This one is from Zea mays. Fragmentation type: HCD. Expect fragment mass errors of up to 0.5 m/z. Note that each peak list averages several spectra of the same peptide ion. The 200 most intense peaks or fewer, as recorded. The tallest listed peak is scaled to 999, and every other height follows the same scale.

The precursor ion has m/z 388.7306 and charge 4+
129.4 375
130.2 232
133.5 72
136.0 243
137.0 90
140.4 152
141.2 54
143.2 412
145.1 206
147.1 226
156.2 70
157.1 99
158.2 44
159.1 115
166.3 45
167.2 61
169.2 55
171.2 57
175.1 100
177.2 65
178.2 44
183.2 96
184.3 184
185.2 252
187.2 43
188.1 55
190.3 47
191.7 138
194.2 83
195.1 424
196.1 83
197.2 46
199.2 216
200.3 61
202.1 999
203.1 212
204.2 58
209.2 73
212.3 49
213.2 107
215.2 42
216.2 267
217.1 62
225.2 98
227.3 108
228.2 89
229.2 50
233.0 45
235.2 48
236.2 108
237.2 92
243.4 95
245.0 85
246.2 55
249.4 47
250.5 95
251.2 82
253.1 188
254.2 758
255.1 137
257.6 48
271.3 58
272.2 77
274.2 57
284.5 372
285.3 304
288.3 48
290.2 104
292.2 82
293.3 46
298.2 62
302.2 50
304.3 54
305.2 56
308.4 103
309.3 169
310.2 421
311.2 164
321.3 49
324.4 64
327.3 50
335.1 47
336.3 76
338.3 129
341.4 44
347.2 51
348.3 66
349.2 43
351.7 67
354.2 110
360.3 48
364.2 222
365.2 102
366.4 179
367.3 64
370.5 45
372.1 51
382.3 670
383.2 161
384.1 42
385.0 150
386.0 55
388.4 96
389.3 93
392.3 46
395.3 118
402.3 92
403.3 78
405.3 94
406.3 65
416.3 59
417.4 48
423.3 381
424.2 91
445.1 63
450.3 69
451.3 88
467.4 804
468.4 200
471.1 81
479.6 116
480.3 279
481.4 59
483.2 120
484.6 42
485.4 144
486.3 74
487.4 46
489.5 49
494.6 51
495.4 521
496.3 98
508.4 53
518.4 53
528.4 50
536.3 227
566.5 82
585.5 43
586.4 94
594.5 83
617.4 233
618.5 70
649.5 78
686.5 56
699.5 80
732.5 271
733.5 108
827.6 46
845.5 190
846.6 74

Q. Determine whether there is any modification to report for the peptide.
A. No, nothing to report.

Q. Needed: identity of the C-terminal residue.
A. K, that is, lysine.

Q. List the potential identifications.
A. RPQLVLLDHGLYK - 99%

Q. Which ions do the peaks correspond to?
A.
- y1 +K, 147.1
- y2 +Y, 310.2
- y3 +L, 423.3
- y4 +G, 480.3
- y5 +H, 617.4
- y6 +D, 732.5
- y7 +L, 845.5
- b2 +RP, 254.2
- b3 +Q, 382.3
- b3^2, 191.7
- b4 +L, 495.4
- b5 +V, 594.5
- y1-NH3, 130.2
- y2-H2O, 292.2
- b2-H2O, 236.2
- b3-H2O, 364.2
- a4, 467.4
- a3 or b6^2, 354.2
- b3 isotope, 383.2
- y3 isotope, 424.2
- y4 isotope, 481.4
- b4 isotope, 496.3
- y5 isotope, 618.5
- y6 isotope, 733.5
- y7 isotope, 846.6

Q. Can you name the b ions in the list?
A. b2, b3, b4 and b5.